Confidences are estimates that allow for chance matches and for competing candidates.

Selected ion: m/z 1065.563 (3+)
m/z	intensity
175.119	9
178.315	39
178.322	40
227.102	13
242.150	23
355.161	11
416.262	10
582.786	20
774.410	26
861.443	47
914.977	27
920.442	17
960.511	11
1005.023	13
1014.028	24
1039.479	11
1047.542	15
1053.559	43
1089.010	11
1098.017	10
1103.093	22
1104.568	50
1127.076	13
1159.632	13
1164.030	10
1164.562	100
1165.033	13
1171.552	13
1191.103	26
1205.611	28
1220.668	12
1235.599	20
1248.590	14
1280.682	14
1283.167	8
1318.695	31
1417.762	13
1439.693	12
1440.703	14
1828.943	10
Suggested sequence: LQIQYTLFNVATEQQVLTGSVSGTAEQLR, probability 45%; LQIQYTLFNVATEQQVLTGSVSGTAEQIR, probability 45%
I/L variants: identical fragment masses.
Neutral mass: 3193.667 Da
Fragment matches (top candidate):
y1: 175.119
y3: 416.262
y7: 774.410
y8: 861.443
y9: 960.511
y10: 1047.542
y11: 1104.568
y12: 1205.611
y13: 1318.695
y14: 1417.762
b2: 242.150
b10: 1220.668

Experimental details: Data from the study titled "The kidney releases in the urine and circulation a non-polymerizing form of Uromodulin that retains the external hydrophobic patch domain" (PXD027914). The sample: organism: Homo sapiens; method: Orbitrap Fusion Lumos, trypsin digest, EThcD. enzyme=trypsin. Fragmentation technique: HCD.